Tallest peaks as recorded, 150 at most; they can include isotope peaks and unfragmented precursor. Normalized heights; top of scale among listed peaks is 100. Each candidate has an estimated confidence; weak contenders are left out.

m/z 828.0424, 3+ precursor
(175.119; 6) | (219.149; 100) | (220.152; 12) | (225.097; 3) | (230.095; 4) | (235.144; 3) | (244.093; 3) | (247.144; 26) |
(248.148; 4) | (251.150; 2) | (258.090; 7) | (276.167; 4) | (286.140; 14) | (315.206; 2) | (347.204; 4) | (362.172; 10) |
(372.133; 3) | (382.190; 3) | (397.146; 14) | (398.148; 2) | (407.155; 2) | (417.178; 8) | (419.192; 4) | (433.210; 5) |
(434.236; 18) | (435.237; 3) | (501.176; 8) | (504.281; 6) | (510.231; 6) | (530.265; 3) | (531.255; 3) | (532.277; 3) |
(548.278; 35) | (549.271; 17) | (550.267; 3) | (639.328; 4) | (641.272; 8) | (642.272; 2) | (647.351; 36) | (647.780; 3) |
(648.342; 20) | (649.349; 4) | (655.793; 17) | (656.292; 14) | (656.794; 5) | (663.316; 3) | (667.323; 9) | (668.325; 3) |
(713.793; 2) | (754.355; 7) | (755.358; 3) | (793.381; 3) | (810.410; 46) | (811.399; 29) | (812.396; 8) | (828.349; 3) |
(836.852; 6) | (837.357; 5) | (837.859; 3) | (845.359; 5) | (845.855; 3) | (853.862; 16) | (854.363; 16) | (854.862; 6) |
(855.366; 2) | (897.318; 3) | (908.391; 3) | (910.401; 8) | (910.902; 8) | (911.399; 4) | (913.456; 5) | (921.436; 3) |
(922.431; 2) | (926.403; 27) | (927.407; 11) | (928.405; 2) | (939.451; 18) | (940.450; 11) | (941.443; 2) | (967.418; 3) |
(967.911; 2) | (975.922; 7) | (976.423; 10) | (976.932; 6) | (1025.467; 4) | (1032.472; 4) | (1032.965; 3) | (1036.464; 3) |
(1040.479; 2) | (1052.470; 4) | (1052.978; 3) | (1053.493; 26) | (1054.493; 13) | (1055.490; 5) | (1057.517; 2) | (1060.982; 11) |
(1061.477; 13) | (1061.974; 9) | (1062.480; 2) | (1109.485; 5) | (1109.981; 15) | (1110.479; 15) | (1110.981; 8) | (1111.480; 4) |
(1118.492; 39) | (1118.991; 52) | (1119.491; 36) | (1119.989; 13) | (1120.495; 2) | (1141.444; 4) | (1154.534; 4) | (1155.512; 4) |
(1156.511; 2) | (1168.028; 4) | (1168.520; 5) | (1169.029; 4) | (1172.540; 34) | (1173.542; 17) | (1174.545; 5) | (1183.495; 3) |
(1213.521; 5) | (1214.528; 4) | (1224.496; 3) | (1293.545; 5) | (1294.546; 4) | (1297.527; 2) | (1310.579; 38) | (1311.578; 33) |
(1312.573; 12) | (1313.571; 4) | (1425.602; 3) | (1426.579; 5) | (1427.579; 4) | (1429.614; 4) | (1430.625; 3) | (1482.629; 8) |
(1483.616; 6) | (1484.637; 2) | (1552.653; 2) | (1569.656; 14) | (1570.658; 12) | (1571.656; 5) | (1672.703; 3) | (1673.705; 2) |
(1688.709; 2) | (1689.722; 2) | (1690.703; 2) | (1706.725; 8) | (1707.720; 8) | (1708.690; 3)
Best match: FVDGLMIHSGDPC[Carbamidomethyl]NEYVNSATR
Est. probability: 99%
Modifications: carbamidomethylation on C13 | Molecular formula: C105H160N30O36S2 | Calculated monoisotopic mass: 2481.1053 Da | Mass error: +0.0 ppm | Backbone bonds with an ion: 21 of 21 | Neutral mass: 2481.105 Da | Residues whose order the peaks leave open: none
Fragment ions: y1 = 175.119, a2 = 219.149, a2 13C = 220.152, int HS = 225.097, int PC[Carbamidomethyl]-CO = 230.095, int NE = 244.093, b2 = 247.144, b2 13C = 248.148, int IH = 251.150, int PC[Carbamidomethyl] = 258.090, y2 = 276.167, int DGL = 286.140, y3 = 347.204, b3 = 362.172, int PC[Carbamidomethyl]N = 372.133, int MIH = 382.190, int HSGD = 397.146, int HSGD 13C = 398.148, int NEY = 407.155, int DGLM = 417.178, b4 = 419.192, y4 = 434.236, y4 13C = 435.237, int PC[Carbamidomethyl]NE = 501.176, a5 = 504.281, y5-H2O = 530.265, y5-NH3 = 531.255, b5 = 532.277, y5 = 548.278, y6 = 647.351, y11^2 = 655.793, y11^2 13C = 656.292, y11^2 13C2 = 656.794, b6 = 663.316, y7-NH3 = 793.381, y7 = 810.410, b15^2 = 836.852, b15^2 13C = 837.357, b15^2 13C2 = 837.859, y15-NH3^2 = 845.359, y15-NH3^2 13C = 845.855, y15^2 = 853.862, y15^2 13C = 854.363, y15^2 13C2 = 854.862, y15^2 13C3 = 855.366, y16^2 = 910.401, y16^2 13C = 910.902, y16^2 13C2 = 911.399, b8 = 913.456, y8-H2O = 921.436, y8-H2O 13C = 922.431, y8 = 939.451, y8 13C = 940.450, y17-NH3^2 = 967.418, y17-NH3^2 13C = 967.911, y17^2 = 975.922, y17^2 13C = 976.423, y17^2 13C2 = 976.932, y18^2 = 1032.472, y18^2 13C = 1032.965, y9-NH3 = 1036.464, y19-NH3^2 = 1052.470, y19-NH3^2 13C = 1052.978, y9 = 1053.493, y9 13C = 1054.493, y9 13C2 = 1055.490, b10 = 1057.517, y19^2 = 1060.982, y19^2 13C = 1061.477, y19^2 13C2 = 1061.974, y19^2 13C3 = 1062.480, y20-H2O^2 = 1109.485, y20-NH3^2 = 1109.981, y20-NH3^2 13C = 1110.479, y20-NH3^2 13C2 = 1110.981, y20-NH3^2 13C3 = 1111.480, y20^2 = 1118.492, y20^2 13C = 1118.991, y20^2 13C2 = 1119.491, y20^2 13C3 = 1119.989, b11-H2O = 1154.534, y21^2 = 1168.028, y21^2 13C = 1168.520, y21^2 13C2 = 1169.029, b11 = 1172.540, b11 13C = 1173.542, b11 13C2 = 1174.545, y10 = 1213.521, y10 13C = 1214.528, y11-NH3 = 1293.545, y11-NH3 13C = 1294.546, y11 = 1310.579, y11 13C = 1311.578, y11 13C2 = 1312.573, y11 13C3 = 1313.571, y12 = 1425.602, b13 = 1429.614, b13 13C = 1430.625, y13 = 1482.629, y14 = 1569.656, y14 13C = 1570.658, y14 13C2 = 1571.656, b15 = 1672.703, b15 13C = 1673.705, y15-H2O = 1688.709, y15-H2O 13C = 1689.722, y15 = 1706.725, y15 13C = 1707.720

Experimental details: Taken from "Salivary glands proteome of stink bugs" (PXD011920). Sample conditions: material: salivary glands (mature females); extract: soluble protein, trypsin digest. The peptides result from digestion with trypsin. Measured on Q Exactive Plus.